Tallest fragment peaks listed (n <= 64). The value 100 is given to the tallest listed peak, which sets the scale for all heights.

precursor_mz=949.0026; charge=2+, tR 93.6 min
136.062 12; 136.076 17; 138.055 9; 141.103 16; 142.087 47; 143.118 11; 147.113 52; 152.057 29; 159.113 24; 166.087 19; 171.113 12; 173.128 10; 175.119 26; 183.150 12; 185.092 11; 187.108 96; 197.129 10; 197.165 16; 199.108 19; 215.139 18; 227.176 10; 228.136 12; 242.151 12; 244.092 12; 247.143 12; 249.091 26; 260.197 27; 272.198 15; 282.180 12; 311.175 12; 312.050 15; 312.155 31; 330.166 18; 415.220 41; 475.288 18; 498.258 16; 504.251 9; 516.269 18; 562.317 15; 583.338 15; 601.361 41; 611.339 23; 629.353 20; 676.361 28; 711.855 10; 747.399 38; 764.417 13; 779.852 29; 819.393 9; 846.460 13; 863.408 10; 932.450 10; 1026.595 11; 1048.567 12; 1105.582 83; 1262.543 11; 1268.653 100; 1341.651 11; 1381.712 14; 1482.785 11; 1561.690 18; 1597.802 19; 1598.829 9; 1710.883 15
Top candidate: K[+58.0055]LDTIYGTTVANSSQLK
Certainty: likely, 75%
Alternative assignments: none
Observed mass: 1895.991 Da
Peak assignments: imm Y 136.08, internal VA-CO 143.12, y1 147.11, a1 159.11, internal VA 171.11, internal TI-H2O 197.13, internal TI 215.14, internal QL 242.15, y2 260.20, a2 272.20, b2-H2O 282.18, internal LDT-H2O 312.16, internal LDT 330.17, b3 415.22, y4 475.29, b4-H2O 498.26, b4 516.27, y5 562.32, b5-H2O 611.34, b5 629.35, y6 676.36, b13 2+ 711.86, y7 747.40, b15 2+ 819.39, y8 846.46, y10 1048.57, y11 1105.58, y12 1268.65, y13 1381.71, y14 1482.79, y15 1597.80, y16 1710.88

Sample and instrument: The study's record names Caenorhabditis elegans and Homo sapiens. Protein cleavage by trypsin. Mass spectrometer: Q Exactive HF. Fragmentation method: HCD.